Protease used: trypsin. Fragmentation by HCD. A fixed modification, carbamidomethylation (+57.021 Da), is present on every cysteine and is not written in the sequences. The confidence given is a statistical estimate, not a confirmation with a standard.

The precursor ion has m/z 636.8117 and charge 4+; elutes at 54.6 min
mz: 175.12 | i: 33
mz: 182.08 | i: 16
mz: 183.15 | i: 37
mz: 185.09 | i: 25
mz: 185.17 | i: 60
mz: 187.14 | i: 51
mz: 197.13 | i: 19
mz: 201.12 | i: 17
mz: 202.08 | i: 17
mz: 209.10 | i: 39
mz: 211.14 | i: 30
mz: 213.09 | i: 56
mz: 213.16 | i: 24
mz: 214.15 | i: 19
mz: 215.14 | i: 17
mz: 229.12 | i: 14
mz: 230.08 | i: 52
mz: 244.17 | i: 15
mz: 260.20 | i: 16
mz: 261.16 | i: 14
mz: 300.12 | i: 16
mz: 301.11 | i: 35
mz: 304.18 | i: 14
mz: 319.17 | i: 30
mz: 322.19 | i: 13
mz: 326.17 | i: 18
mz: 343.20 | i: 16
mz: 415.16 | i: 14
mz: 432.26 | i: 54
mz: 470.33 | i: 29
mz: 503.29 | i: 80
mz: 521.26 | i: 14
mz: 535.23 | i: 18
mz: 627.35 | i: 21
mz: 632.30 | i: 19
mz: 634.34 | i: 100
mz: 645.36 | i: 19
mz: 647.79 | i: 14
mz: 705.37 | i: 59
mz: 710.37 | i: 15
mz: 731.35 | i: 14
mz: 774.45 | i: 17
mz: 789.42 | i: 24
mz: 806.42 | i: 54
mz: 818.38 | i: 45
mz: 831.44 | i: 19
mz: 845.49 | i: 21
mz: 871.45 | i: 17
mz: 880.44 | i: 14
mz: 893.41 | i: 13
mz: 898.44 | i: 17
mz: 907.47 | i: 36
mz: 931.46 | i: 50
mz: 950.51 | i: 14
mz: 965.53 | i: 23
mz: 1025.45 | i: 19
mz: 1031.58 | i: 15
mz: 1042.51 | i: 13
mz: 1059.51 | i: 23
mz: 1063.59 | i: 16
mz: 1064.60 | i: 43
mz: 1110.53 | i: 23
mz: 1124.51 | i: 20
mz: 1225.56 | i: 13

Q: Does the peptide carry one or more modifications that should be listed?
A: The answer is no.

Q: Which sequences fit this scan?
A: NDANPATHGFVTSPDITTAMAISGR
Estimated confidence: 99%

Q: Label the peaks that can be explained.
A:
- y1, 175.12
- y3, 319.17
- y4, 432.26
- y5, 503.29
- y6, 634.34
- y7, 705.37
- y8, 806.42
- y9, 907.47
- b2, 230.08
- b3, 301.11
- b4, 415.16
- b10, 1025.45
- b11, 1124.51
- b12, 1225.56
- b13-H2O 2+, 647.79
- a2, 202.08
- int SPD, 300.12
- int PDI, 326.17

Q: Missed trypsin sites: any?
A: No missed cleavages.

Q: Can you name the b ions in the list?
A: b2, b3, b4, b10, b11 and b12.

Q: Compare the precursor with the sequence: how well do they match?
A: The calculated m/z equals 636.8091; accordingly, the error equals +4.0 ppm.

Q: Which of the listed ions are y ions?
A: y1, y3, y4, y5, y6, y7, y8 and y9.